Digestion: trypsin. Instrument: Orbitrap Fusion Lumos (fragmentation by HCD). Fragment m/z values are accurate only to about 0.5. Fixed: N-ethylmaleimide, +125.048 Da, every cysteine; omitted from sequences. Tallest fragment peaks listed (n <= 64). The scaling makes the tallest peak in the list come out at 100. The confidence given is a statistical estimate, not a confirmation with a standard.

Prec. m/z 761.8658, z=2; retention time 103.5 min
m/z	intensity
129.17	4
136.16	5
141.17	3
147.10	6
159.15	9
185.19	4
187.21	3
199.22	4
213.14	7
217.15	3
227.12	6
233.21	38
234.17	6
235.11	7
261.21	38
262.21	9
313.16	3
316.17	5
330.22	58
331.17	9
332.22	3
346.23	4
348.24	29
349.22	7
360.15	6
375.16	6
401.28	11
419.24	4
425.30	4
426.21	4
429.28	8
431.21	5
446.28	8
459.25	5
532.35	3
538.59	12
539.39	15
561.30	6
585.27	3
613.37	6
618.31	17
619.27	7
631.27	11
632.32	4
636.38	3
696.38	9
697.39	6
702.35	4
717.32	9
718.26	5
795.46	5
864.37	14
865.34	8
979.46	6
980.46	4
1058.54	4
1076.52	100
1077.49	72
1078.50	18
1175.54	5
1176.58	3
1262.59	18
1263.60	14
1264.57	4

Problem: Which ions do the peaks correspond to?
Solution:
129.17 → y1-H2O
147.10 → y1
233.21 → a2
261.21 → b2
330.22 → b3-H2O
348.24 → b3
375.16 → y2
419.24 → a4
446.28 → y3
538.59 → y9^2
561.30 → y4
618.31 → y5
619.27 → y5 isotope
696.38 → y12-H2O^2
717.32 → y6
718.26 → y6 isotope
864.37 → y7
865.34 → y7 isotope
979.46 → y8
980.46 → y8 isotope
1058.54 → y9-H2O
1076.52 → y9
1175.54 → y10
1176.58 → y10 isotope
1262.59 → y11
1263.60 → y11 isotope

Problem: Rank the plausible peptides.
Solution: LFSVPDFVGDACK
Confidence: 0.99
Other candidates: n/a